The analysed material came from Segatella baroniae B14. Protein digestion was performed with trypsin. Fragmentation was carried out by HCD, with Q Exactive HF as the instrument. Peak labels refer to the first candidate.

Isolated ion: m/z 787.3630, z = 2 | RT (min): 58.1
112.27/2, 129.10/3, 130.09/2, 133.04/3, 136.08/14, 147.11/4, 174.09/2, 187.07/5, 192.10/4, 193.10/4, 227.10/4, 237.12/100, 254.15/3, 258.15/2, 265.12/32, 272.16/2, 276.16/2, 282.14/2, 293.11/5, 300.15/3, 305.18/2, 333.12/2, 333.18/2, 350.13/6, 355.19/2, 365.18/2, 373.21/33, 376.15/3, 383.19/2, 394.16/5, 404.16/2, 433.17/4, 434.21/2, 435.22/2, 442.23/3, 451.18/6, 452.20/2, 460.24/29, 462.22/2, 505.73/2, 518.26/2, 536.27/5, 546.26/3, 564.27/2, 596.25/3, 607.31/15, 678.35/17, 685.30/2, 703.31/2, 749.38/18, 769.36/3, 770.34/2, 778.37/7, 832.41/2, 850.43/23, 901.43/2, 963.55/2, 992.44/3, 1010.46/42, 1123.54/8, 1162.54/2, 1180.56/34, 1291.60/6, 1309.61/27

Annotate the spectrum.
147.11 y1 +K; 276.16 y2 +E; 373.21 y3 +P; 460.24 y4 +S; 607.31 y5 +F; 678.35 y6 +A; 749.38 y7 +A; 850.43 y8 +T; 1010.46 y9 +C(+57.02); 505.73 y9++; 1123.54 y10 +L; 1180.56 y11 +G; 1309.61 y12 +E; 265.12 b2 +TY; 394.16 b3 +E; 564.27 b5 +GL; 129.10 y1-H2O; 130.09 y1-NH3; 258.15 y2-H2O; 442.23 y4-H2O; 992.44 y9-H2O; 1291.60 y12-H2O; 376.15 b3-H2O; 433.17 b4-H2O; 546.26 b5-H2O; 237.12 a2; 536.27 a5; 187.07 EG internal; 227.10 PE internal; 282.14 EGL-H2O internal; 293.11 YE internal; 300.15 EGL internal; 333.12 C(+57.02)TA internal; 350.13 YEG internal; 404.16 C(+57.02)TAA internal; 133.04 immonium C(cam); 136.08 immonium Y

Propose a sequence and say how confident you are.
TYEGLC(+57.02)TAAFSPEK (prob. 99%)